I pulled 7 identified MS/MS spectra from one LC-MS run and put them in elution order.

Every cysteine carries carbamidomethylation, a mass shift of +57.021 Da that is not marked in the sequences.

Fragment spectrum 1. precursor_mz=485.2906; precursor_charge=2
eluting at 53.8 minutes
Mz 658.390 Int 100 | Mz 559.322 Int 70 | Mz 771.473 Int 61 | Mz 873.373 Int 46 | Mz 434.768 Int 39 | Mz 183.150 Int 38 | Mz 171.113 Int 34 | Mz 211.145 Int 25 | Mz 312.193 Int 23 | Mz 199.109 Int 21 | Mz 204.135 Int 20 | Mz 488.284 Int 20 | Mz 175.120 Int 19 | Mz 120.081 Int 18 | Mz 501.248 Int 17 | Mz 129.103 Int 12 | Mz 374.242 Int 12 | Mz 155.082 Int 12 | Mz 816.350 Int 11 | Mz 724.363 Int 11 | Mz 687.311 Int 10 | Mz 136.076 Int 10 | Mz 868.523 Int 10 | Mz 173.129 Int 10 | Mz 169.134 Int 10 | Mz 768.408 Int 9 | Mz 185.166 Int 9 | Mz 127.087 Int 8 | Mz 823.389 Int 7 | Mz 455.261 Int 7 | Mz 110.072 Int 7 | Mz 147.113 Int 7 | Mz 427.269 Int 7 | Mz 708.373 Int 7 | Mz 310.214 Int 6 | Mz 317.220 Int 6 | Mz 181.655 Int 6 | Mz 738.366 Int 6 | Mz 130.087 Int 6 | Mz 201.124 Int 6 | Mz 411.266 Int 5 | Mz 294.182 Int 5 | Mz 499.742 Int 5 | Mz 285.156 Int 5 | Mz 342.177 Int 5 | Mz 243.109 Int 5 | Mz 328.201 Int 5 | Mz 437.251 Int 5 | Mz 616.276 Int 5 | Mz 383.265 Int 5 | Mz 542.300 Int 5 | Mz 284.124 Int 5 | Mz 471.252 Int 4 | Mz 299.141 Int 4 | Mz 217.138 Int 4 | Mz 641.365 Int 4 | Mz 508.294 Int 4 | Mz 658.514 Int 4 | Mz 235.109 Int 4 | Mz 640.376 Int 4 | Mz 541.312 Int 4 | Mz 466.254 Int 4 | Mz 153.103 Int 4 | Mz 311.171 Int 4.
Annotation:
* 147.11 = y1 +K
* 204.14 = y2 +G
* 317.22 = y3 +L
* 374.24 = y4 +G
* 488.28 = y5 +N
* 559.32 = y6 +A
* 658.39 = y7 +V
* 771.47 = y8 +L
* 868.52 = y9 +P
* 434.77 = y9^2
* 199.11 = b2 +TP
* 312.19 = b3 +L
* 411.27 = b4 +V
* 129.10 = y1-18
* 130.09 = y1-17
* 542.30 = y6-17
* 641.37 = y7-17
* 294.18 = b3-18
* 171.11 = a2
* 383.27 = a4
* 183.15 = internal-PL-28
* 211.15 = internal-PL
* 243.11 = internal-ANG
* 285.16 = internal-VAN
* 310.21 = internal-PLV
* 342.18 = internal-VANG
Peptide matches:
  TPLVANGLGK, 99%
Error: +1.2 ppm
Intensity explained: 63%
Cleavages seen: 9 of 9
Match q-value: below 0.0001

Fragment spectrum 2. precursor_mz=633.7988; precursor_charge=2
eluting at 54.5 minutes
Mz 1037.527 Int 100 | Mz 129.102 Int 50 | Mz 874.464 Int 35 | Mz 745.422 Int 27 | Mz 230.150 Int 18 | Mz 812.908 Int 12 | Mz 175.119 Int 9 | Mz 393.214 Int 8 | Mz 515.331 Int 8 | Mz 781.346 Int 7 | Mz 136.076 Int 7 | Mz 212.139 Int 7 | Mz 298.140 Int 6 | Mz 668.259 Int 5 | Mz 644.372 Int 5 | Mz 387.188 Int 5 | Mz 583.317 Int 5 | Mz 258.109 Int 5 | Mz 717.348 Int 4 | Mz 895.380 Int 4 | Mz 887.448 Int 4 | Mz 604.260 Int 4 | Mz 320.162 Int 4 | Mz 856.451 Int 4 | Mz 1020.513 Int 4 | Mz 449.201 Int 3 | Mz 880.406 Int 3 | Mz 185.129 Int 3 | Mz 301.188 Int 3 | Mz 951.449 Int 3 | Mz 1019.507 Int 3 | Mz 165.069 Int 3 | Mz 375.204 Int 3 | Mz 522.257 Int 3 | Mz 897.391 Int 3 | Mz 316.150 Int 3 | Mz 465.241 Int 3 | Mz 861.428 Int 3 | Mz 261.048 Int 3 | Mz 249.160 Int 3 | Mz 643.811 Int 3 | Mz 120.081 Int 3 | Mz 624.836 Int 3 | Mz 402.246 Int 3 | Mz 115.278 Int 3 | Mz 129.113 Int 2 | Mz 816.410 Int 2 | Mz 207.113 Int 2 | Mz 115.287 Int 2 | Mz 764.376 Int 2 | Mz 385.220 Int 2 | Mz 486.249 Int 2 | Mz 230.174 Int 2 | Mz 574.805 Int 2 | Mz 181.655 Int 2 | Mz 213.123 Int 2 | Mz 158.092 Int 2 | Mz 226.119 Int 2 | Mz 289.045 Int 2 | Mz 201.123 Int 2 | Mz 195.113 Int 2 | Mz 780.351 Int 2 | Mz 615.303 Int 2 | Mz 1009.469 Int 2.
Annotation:
* 668.26 = y6
* 781.35 = y7 +I
* 880.41 = y8 +V
* 951.45 = y9 +A
* 316.15 = b3 +DSI
* 387.19 = b4 +A
* 486.25 = b5 +V
* 129.10 = y1-18
* 604.26 = y6-64
* 816.41 = y8-64
* 887.45 = y9-64
* 298.14 = b3-18
Peptide matches:
  DSIAVISM[Oxidation]DDGK, 90%
Error: +1.7 ppm
Intensity explained: 22%
Cleavages seen: 4 of 11
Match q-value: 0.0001
Probably co-isolated: TKYETELNLR, charge 2, m/z 633.84; its peaks: y1 175.12, b2 230.15, b3 393.21, y3 402.25, y4 515.33, b4 522.26, y5 644.37, y6 745.42, y7 874.46, y8 1037.53

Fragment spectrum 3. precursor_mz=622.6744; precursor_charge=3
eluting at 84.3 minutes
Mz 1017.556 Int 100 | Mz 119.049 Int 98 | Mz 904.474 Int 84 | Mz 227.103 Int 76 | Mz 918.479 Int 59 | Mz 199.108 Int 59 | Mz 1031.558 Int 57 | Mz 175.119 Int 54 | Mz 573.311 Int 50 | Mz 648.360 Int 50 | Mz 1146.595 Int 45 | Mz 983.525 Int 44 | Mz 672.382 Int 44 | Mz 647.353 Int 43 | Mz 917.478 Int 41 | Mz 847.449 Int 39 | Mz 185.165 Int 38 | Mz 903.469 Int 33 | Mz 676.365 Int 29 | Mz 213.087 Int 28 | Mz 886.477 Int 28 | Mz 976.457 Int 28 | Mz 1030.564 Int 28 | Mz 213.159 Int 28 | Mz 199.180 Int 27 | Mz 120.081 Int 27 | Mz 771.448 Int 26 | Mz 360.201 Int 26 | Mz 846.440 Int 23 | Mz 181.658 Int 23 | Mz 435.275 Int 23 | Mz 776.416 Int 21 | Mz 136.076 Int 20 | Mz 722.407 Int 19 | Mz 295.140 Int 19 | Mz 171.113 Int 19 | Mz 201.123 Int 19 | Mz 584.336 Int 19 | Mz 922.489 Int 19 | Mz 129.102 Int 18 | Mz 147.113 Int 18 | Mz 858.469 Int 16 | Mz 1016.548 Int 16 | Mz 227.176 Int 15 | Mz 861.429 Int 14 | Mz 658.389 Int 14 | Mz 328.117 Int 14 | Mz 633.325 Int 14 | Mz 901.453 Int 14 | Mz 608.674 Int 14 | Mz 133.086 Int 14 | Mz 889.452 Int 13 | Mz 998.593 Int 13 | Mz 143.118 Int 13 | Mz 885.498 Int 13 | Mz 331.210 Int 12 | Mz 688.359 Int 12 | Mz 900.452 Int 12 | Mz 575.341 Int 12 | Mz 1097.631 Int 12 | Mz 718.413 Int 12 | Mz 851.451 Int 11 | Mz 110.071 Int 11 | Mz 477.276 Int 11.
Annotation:
* 175.12 = y1 +R
* 360.20 = y3 +GQ
* 573.31 = y5 +NV
* 672.38 = y6 +V
* 771.45 = y7 +V
* 886.48 = y8 +D
* 983.53 = y9 +P
* 227.18 = b2 +LI
* 584.34 = b7
* 633.33 = y12-17^2
* 199.18 = a2
Peptide matches:
  LIAAASGIADPDVVNVGQR, 99%
Error: +0.4 ppm
Intensity explained: 19%
Cleavages seen: 9 of 18
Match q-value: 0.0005

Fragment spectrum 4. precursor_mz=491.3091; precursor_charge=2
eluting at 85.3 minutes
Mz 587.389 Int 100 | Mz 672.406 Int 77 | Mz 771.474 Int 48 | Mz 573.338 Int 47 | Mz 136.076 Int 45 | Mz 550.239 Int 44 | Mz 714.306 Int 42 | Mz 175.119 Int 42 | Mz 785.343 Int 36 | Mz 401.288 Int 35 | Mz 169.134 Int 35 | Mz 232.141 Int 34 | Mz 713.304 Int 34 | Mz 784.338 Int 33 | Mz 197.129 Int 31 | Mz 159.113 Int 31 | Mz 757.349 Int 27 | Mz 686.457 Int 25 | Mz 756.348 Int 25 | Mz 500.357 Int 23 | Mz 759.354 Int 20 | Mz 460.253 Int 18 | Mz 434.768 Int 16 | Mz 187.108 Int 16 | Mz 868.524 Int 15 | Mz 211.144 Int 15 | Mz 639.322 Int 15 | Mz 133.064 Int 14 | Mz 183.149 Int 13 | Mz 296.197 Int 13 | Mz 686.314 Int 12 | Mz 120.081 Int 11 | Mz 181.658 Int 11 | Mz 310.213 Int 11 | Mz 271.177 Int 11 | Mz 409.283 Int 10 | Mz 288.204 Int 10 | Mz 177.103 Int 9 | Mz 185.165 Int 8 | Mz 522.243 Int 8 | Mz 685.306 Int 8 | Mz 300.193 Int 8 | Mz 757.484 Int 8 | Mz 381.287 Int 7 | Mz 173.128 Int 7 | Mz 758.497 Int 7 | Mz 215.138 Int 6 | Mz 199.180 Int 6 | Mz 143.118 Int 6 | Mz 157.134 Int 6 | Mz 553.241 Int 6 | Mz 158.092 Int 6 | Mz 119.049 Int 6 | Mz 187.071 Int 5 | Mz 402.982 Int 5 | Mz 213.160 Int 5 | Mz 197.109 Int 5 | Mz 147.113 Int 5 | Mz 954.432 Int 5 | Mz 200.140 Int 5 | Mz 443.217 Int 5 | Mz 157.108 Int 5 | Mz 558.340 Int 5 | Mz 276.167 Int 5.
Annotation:
* 175.12 = y1 +R
* 232.14 = y2 +G
* 460.25 = y4 +LD
* 573.34 = y5 +L
* 672.41 = y6 +V
* 771.47 = y7 +V
* 868.52 = y8 +P
* 434.77 = y8^2
* 211.14 = b2 +LP
* 310.21 = b3 +V
* 409.28 = b4 +V
* 157.11 = y1-18
* 158.09 = y1-17
* 183.15 = a2
* 381.29 = a4
* 296.20 = internal-PVV
Peptide matches:
  LPVVLLDGR, 99%
Error: +1.8 ppm
Intensity explained: 31%
Cleavages seen: 7 of 8
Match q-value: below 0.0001

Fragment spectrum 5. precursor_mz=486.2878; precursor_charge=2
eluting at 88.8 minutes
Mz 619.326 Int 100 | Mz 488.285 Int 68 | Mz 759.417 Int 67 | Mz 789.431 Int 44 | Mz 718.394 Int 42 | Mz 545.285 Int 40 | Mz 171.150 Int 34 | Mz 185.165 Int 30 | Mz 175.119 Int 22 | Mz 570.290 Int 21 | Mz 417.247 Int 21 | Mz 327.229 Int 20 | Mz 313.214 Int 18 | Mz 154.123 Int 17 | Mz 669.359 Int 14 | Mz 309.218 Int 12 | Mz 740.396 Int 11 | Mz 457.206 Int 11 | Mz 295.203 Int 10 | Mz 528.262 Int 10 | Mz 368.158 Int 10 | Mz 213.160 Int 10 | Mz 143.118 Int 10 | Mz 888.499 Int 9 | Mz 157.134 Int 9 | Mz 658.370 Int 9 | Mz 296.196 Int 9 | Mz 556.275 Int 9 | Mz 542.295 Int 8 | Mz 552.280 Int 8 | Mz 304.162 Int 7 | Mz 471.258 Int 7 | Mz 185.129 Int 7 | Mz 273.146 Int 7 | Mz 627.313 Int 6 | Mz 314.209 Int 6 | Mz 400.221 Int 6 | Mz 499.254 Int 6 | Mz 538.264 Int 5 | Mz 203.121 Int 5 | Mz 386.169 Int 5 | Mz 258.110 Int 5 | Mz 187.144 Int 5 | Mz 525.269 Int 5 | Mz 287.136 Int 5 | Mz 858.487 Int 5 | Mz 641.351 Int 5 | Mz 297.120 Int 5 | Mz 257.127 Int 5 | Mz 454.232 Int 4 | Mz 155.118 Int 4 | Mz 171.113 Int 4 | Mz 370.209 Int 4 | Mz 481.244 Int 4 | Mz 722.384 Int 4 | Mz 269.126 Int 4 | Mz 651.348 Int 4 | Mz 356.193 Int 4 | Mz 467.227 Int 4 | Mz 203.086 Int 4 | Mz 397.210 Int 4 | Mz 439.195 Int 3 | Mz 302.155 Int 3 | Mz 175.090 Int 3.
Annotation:
* 175.12 = y1 +R
* 545.29 = y4 +PWS
* 273.15 = y4^2
* 658.37 = y5 +L
* 759.42 = y6 +T
* 858.49 = y7 +V
* 213.16 = b2 +LV
* 314.21 = b3 +T
* 528.26 = y4-17
* 296.20 = b3-18
* 185.17 = a2
Peptide matches:
  LVTLPWSR, 99%
Error: +1.1 ppm
Intensity explained: 25%
Cleavages seen: 5 of 7
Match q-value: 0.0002
Probably co-isolated: IAEGAGAVAVMALER, charge 3, m/z 486.60; its peaks: b2 185.13, y2 304.16, y3 417.25, y4 488.29, b6 499.25, b7 570.29, y5 619.33, b8 669.36, y6 718.39, b9 740.40, y7 789.43, y8 888.50

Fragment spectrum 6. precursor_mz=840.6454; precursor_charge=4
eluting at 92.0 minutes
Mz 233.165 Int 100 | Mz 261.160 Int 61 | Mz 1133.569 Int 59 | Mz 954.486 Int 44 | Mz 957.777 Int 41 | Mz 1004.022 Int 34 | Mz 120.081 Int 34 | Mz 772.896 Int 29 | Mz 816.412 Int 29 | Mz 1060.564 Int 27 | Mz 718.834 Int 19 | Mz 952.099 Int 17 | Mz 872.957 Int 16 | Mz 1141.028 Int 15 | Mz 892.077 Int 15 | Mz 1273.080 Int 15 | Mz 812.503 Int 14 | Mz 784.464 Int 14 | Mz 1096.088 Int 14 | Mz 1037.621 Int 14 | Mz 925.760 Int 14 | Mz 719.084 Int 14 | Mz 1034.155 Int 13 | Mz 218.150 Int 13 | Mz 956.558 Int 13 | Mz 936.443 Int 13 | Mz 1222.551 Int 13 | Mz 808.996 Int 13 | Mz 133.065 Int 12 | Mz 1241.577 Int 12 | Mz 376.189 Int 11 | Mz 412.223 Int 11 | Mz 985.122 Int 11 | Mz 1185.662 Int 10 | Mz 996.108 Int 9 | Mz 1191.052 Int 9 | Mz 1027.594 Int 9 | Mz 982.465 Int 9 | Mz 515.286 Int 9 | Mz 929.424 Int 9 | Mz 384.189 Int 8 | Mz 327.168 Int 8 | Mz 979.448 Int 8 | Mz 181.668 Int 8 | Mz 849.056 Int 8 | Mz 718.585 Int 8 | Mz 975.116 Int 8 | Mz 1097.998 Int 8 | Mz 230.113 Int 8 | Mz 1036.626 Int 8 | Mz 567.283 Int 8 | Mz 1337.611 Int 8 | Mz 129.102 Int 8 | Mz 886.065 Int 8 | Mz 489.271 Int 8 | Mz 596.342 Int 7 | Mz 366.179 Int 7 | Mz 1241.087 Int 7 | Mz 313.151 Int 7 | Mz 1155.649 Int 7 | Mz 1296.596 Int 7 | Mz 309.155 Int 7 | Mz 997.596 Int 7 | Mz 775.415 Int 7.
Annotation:
* 218.15 = y2 +AK
* 1141.03 = y19^2
* 1222.55 = y20^2 +Y
* 1273.08 = y21^2 +T
* 849.06 = y21^3
* 957.78 = y24^3 +PTQ
* 996.11 = y25^3 +D
* 261.16 = b2 +LF
* 489.27 = b4 +LD
* 129.10 = y1-18
* 233.17 = a2
* 309.16 = internal-PTQ-18
* 327.17 = internal-PTQ
* 376.19 = internal-FLD
* 120.08 = immonium F
Peptide matches:
  LFLDPTQTYSCAHFEREDM[Oxidation]TLEEAQIAK, 90%
Error: +1.2 ppm
Intensity explained: 34%
Cleavages seen: 7 of 27
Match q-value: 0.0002

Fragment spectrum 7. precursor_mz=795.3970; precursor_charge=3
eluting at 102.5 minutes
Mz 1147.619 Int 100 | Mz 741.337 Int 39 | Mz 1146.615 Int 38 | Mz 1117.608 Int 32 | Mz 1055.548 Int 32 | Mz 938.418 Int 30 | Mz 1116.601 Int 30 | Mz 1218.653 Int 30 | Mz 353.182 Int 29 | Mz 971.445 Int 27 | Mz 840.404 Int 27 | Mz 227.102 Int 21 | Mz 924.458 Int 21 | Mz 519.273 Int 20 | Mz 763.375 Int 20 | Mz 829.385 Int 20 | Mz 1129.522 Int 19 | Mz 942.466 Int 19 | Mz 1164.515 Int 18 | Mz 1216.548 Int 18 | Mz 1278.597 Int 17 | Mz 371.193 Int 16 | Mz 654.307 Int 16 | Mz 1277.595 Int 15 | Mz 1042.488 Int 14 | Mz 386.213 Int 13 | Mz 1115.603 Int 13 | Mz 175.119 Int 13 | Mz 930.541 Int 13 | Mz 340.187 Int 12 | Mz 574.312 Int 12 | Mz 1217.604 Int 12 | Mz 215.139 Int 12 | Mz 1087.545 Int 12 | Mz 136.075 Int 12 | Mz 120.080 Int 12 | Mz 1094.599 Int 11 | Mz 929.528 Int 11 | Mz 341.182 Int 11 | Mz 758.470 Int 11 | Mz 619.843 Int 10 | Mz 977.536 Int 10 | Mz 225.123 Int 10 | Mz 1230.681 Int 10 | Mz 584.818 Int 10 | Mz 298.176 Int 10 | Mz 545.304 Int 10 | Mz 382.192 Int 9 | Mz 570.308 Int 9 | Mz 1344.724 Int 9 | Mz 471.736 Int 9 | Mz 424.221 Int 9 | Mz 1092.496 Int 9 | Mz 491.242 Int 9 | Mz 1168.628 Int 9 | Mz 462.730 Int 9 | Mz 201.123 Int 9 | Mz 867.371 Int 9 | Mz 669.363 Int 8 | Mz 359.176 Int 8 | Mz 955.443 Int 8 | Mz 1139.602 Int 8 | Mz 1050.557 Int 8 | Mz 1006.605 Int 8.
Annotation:
* 175.12 = y1 +R
* 491.24 = y5
* 654.31 = y6 +Y
* 741.34 = y7 +S
* 840.40 = y8 +V
* 971.45 = y9 +M
* 1042.49 = y10 +A
* 1129.52 = y11 +S
* 1216.55 = y12 +S
* 669.36 = b6
* 942.47 = b9 +DGT
* 471.74 = b9^2
* 1055.55 = b10 +L
* 1168.63 = b11 +L
* 584.82 = b11^2
* 763.38 = y15-18^2
* 120.08 = b2-17^2
* 924.46 = b9-18
* 462.73 = b9-18^2
* 519.27 = b10-18^2
* 136.08 = immonium Y
Peptide matches:
  RVDAVQDGTLLSSAMVSYMAGGR, 99%
Error: +2.8 ppm
Intensity explained: 34%
Cleavages seen: 12 of 22
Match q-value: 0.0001

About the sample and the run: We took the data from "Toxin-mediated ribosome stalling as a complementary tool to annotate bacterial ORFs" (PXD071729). In terms of species, the sample is from Mycobacterium tuberculosis H37Rv. The sample was digested using trypsin. Recorded on Orbitrap Eclipse.